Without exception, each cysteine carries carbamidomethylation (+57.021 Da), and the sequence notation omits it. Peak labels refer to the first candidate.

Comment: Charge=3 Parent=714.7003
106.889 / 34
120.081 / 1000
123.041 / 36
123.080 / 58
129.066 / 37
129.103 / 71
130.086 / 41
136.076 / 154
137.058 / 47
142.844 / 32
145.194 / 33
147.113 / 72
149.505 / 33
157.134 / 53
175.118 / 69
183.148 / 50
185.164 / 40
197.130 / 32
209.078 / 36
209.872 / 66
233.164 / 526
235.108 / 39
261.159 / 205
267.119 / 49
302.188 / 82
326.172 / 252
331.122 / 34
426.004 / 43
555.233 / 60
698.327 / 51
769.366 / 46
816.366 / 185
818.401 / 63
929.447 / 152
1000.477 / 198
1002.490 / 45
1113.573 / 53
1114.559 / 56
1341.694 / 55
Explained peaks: {"147.113": "y1", "816.366": "y7", "929.447": "y8", "1000.477": "y9", "1113.573": "y10", "1341.694": "y12", "261.159": "b2", "129.103": "y1-H2O", "130.086": "y1-NH3", "233.164": "a2", "129.066": "int AG", "326.172": "int DPI", "331.122": "int AGSD", "120.081": "imm(F)"}
Interpretation: FLAGSDPIDILAIGSCHIDK
Confidence: 0.90
Modifications: only the fixed ones | Theoretical neutral mass: 2141.0827 Da | Explained intensity: 69% | Cleavages seen: 7 of 19 | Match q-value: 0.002 | From protein: Myo-inositol 2-dehydrogenase putative (PHATR_3639, B5Y3B2) | Organism: Phaeodactylum tricornutum | Neutral mass: 2141.079 Da | Order not fixed by the main ion series: F1-L2, A3-I8, D9-I10, G14-D19

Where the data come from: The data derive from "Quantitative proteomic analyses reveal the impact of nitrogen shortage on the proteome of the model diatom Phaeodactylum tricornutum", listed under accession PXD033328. Taxon: Phaeodactylum tricornutum. Conditions of this sample: strain: Pt1 CCMP2561; material: cells; time: 7 days. Proteolysis: trypsin. Fragment spectra were generated by HCD and measured on Q Exactive HF.